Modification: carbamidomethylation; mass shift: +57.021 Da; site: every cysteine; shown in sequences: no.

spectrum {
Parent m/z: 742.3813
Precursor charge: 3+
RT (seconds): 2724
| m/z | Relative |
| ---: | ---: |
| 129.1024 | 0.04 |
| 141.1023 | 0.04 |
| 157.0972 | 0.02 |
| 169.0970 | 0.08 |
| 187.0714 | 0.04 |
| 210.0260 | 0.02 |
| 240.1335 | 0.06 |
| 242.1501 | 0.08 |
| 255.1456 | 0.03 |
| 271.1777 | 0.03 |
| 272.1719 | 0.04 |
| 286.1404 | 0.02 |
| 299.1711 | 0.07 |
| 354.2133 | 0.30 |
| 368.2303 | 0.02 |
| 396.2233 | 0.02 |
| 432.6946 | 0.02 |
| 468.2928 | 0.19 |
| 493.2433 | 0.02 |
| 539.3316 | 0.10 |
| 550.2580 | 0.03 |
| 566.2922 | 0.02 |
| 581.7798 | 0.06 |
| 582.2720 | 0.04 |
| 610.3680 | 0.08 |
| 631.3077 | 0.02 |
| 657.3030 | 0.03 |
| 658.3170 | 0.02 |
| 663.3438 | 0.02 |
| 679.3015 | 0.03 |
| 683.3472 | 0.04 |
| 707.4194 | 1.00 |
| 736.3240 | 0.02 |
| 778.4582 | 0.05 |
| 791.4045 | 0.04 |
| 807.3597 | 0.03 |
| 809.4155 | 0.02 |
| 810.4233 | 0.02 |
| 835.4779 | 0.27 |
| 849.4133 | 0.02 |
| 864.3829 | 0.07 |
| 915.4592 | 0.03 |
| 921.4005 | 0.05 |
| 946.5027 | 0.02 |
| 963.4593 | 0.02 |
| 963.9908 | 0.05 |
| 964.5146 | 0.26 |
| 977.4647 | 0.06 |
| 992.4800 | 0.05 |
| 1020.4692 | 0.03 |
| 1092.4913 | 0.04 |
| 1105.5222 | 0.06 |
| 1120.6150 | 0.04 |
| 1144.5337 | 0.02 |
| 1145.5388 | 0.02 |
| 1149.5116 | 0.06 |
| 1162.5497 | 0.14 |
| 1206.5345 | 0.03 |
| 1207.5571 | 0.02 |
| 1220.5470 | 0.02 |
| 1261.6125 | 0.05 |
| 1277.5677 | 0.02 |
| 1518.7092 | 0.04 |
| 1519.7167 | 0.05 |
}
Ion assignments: 272.1719 y2 +PR, 468.2928 y4 +PV, 539.3316 y5 +A, 610.3680 y6 +A, 707.4194 y7 +P, 354.2133 y7 2+, 778.4582 y8 +A, 835.4779 y9 +G, 964.5146 y10 +E, 1120.6150 y12 +GV, 915.4592 y19 2+, 963.9908 y20 2+ +P, 242.1501 b3 +GAI, 299.1711 b4 +G, 396.2233 b5 +P, 566.2922 b7 +P[Oxidation]G, 663.3438 b8 +P, 791.4045 b9 +Q, 977.4647 b11 +GE, 1105.5222 b12 +Q, 1162.5497 b13 +G, 1261.6125 b14 +V, 1518.7092 b17 +EGA, 255.1456 y2-NH3, 946.5027 y10-H2O, 1144.5337 b13-H2O, 271.1777 a4, 368.2303 a5, 129.1024 int(GV-CO), 141.1023 int(AP-CO), 157.0972 int(GV), 169.0970 int(AP), 187.0714 int(GE), 240.1335 int(APA), 286.1404 int(GVE), 493.2433 int(PP[Oxidation]GPQ), 550.2580 int(PP[Oxidation]GPQG), 1145.5388 b13-H2O iso1, 1519.7167 b17 iso1
First choice: GAIGPP[Oxidation]GPQGEQGVEGAPAAPVPR
Posterior probability: 0.60
Next best: none close

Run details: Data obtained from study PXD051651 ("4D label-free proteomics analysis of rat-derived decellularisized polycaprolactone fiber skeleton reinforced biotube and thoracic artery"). The sample originates from Rattus norvegicus. The study profiles the proteins in two decellularized rat-derived scaffolds to judge their capacity to induce vascular regeneration as vascular grafts. It compares a decellularized polycaprolactone fiber skeleton reinforced biotube with decellularized thoracic artery using label-free proteomics. Experimental condition: material: decellularized polycaprolactone fiber reinforced biotube. Digestion enzyme: trypsin. MS/MS on Orbitrap Fusion, fragmentation by HCD.